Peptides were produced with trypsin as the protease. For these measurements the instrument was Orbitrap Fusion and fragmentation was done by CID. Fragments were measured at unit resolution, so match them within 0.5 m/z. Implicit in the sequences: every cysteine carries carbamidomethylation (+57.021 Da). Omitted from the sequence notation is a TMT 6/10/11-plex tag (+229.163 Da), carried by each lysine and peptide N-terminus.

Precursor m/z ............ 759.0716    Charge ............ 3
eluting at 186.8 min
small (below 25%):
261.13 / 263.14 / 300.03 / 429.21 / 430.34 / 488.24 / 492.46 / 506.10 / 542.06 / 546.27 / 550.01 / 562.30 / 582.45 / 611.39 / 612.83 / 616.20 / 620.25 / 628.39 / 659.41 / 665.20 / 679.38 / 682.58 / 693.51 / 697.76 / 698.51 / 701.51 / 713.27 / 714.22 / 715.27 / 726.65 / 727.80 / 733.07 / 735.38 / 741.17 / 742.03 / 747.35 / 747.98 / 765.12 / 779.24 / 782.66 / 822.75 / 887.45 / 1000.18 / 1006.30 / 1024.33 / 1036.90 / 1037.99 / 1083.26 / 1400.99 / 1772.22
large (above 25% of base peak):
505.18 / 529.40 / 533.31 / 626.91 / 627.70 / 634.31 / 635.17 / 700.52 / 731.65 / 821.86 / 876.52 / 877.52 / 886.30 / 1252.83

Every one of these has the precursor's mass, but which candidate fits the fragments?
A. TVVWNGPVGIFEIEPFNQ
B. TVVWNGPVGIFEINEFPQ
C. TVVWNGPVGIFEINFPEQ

Option A: TVVWNGPVGIFEIEPFNQ. Matched b and y ions stand at 10 for A, 8 for B and 8 for C.

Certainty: 99%
Fragment ions: 261.13 = y2+, 505.18 = y4+, 634.31 = y5+, 747.35 = y6+, 876.52 = y7+, 430.34 = b2+, 529.40 = b3+, 715.27 = b4+, 1252.83 = b10+, 626.91 = b10++, 700.52 = b11++, 765.12 = b12++, 821.86 = b13++, 886.30 = b14++, 488.24 = y4-NH3+, 506.10 = y4+ 13C